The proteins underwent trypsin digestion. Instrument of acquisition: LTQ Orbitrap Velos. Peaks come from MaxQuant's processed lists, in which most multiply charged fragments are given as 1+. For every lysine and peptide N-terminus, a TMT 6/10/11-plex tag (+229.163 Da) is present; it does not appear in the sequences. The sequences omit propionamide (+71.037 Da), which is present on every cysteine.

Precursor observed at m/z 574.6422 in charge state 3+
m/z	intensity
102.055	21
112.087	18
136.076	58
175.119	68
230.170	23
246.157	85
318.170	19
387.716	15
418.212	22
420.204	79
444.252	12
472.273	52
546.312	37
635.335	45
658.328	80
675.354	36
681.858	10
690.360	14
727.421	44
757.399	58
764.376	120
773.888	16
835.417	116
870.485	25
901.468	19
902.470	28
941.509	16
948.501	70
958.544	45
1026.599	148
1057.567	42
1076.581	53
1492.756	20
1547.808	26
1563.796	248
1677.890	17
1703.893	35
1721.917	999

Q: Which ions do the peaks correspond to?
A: 175.119 (y1+) | 546.312 (y4+) | 675.354 (y5+) | 387.716 (y6++) | 958.544 (y8+) | 472.273 (b2+) | 635.335 (b3+) | 764.376 (b4+) | 835.417 (b5+) | 948.501 (b6+) | 1547.808 (b11+) | 658.328 (y5-NH3+) | 757.399 (y6-NH3+) | 870.485 (y7-NH3+) | 1721.917 (prec+) | 102.055 (E immonium) | 112.087 (R-NH3 immonium) | 136.076 (Y immonium) | 230.170 (whole tag)

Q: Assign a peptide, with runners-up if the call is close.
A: NQYEALVETNRR, near certain

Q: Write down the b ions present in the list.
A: b2, b3, b4, b5, b6 and b11.

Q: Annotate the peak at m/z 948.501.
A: m/z 948.501 represents b6+, namely the first 6 residues (NQYEAL), charge 1+.